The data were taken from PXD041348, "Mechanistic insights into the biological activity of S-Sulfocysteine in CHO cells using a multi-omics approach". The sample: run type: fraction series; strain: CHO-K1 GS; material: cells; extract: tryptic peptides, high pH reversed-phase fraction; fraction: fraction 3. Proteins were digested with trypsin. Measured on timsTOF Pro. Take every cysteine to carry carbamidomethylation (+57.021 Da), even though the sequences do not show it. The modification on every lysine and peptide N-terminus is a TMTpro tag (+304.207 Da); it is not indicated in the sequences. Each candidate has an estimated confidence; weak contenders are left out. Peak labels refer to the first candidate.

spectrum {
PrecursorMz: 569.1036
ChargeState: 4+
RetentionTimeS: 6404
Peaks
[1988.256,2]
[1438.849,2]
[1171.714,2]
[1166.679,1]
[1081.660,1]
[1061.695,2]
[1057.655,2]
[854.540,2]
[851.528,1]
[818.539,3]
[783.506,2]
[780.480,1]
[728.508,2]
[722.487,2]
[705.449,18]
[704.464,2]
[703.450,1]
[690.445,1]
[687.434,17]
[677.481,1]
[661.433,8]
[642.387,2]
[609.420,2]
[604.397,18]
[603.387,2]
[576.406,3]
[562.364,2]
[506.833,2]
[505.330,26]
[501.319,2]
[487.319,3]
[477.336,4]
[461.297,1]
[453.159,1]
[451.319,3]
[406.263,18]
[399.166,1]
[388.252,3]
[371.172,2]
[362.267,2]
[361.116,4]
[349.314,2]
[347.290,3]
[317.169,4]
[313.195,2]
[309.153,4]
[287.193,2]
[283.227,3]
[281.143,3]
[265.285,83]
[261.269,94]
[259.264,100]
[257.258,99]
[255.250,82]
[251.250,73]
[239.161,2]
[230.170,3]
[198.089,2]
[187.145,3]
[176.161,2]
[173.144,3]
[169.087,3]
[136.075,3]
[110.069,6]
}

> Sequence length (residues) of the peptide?
The peptide is 12 residues long.

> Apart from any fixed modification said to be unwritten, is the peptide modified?
No, none.

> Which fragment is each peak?
mz,ion
451.32,y1 +K
506.83,y3++ +EK
406.26,b1 +T
505.33,b2 +V
604.40,b3 +V
705.45,b4 +T
818.54,b5 +L
1438.85,y7-NH3
487.32,b2-H2O
687.43,b4-H2O
477.34,a2
576.41,a3

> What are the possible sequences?
TVVTLQDSLEKK, 99%

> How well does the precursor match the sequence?
Calculated m/z 569.1029 implies an error of +1.3 ppm.

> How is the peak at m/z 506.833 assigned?
The ion observed at m/z 506.833 is y3++. It represents the last 3 residues (EKK), charge 2+.

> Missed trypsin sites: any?
1 missed, following K11.